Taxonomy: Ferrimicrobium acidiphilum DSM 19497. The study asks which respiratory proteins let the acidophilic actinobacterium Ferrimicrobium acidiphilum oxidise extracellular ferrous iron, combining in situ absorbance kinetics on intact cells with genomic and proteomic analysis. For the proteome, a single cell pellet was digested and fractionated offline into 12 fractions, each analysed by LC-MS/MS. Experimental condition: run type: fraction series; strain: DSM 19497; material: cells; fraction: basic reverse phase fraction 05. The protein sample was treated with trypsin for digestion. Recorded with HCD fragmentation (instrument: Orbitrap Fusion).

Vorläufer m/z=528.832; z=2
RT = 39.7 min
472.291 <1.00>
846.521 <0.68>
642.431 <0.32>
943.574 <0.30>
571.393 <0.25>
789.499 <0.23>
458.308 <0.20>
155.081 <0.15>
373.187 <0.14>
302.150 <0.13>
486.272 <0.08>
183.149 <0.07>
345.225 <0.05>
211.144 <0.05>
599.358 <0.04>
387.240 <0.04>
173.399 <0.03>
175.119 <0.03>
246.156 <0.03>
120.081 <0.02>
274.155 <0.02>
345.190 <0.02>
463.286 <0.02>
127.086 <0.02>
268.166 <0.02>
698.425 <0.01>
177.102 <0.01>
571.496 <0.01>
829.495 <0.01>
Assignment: IPGFAILVAR (0.99)
Chemical formula: C51H85N13O11 | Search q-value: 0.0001 | From protein: Esterase EstB (estB, A0A0D8FW47) | Location: 34-43 | Taxon: Ferrimicrobium acidiphilum | Measured neutral mass: 1055.649 Da | Order taken from the database: none
Matched peaks:
* 120.081 = Imm-F
* 127.086 = int. PG-CO
* 155.081 = int. PG
* 175.119 = y1
* 183.149 = a2
* 211.144 = b2
* 246.156 = y2
* 268.166 = b3
* 302.150 = int. PGF
* 345.225 = y3
* 373.187 = int. PGFA
* 458.308 = y4
* 472.291 = y9++
* 486.272 = b5
* 571.393 = y5
* 599.358 = b6
* 642.431 = y6
* 789.499 = y7
* 829.495 = y8-NH3
* 846.521 = y8
* 943.574 = y9